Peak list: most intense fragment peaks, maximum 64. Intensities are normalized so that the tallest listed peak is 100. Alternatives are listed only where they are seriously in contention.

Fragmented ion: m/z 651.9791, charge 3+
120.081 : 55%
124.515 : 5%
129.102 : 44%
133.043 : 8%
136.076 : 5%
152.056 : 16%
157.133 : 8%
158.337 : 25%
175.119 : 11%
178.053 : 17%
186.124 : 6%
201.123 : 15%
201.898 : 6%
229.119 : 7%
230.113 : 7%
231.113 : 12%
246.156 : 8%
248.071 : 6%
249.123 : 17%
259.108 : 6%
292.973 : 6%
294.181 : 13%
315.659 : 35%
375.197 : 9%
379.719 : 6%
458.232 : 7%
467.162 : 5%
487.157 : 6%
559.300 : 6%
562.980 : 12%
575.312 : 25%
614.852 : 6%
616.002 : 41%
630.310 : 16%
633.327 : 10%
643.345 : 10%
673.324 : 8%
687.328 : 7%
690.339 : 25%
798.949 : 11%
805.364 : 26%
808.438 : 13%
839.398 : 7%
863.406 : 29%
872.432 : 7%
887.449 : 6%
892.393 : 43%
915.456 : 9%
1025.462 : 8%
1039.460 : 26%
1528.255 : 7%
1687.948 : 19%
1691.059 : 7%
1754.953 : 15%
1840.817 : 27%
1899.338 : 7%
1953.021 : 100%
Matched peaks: 175.119 = y1; 246.156 = y2; 375.197 = y3; 575.312 = y5; 690.339 = y6; 805.364 = y7; 892.393 = y8; 1039.460 = y9; 863.406 = y15(2+); 1840.817 = y16; 229.119 = b2; 673.324 = b6; 915.456 = b8; 458.232 = b8(2+); 201.123 = a2; 120.081 = immonium F; 133.043 = immonium C(cam)
Ranked matches:
  LDC(+57.02)GKVIEFSDDSIEAR - very high
Chemical formula: C82H132N22O31S; Cleavages seen: 11 of 16; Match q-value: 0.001; Protein: Ferric uptake regulation protein (fur, P0A9B1); Species: Escherichia coli; Termini: one end was not made by the enzyme

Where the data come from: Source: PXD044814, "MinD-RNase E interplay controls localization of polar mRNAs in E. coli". Source species: Escherichia coli. Recorded for this sample: strain: chi1488 (minicell-producing); material: minicells (cell poles); extract: anti-GFP pull-down of MS2-GFP-bound RNA, on-bead tryptic digest. Protein cleavage by trypsin. Measurements were performed with Q Exactive Plus as the instrument. Multiply charged fragments may be listed at their singly charged m/z, since the data were charge-deconvoluted.